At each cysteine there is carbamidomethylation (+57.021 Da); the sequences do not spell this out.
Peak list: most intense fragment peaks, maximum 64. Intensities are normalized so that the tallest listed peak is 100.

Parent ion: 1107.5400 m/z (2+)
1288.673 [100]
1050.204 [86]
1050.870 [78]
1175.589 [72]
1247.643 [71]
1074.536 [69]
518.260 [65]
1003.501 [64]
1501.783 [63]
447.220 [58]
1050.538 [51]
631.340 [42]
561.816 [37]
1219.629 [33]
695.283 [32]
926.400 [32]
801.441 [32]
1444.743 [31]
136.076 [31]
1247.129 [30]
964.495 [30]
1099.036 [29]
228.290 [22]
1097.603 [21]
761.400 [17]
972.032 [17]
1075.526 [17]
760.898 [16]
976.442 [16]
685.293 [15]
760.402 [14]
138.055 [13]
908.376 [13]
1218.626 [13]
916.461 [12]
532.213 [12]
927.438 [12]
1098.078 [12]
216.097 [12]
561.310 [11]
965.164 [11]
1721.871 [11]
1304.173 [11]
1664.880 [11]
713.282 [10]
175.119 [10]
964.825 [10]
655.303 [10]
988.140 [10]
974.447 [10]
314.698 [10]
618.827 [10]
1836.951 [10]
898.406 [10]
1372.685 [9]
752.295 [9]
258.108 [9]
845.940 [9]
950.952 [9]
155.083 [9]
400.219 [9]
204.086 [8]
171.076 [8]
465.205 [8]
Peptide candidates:
1) SGAYGGGYGGVLTASDGLLAGNEK (prob. 99%)
Chemical formula: C95H148N26O35 | Source protein: Keratin, type I cytoskeletal 19 (KRT19, P08727) | Location: 58-81 | Organism: Homo sapiens | Neutral mass: 2213.065 Da
Peaks accounted for:
y4: 447.220
y5: 518.260
y6: 631.340
y8: 801.441
y9: 916.461
y10: 1003.501
y11: 1074.536
y12: 1175.589
y13: 1288.673
y15: 1444.743
y16: 1501.783
y18: 1721.871
b3: 216.097
b8: 713.282
b11: 926.400
b7-18: 532.213
b8-18: 695.283
b9-18: 752.295
b11-18: 908.376
a8: 685.293
a11: 898.406
parent-17^2+: 1099.036
imm. Y: 136.076

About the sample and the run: The specimen is from Homo sapiens. For these spectra the fragmentation method was HCD.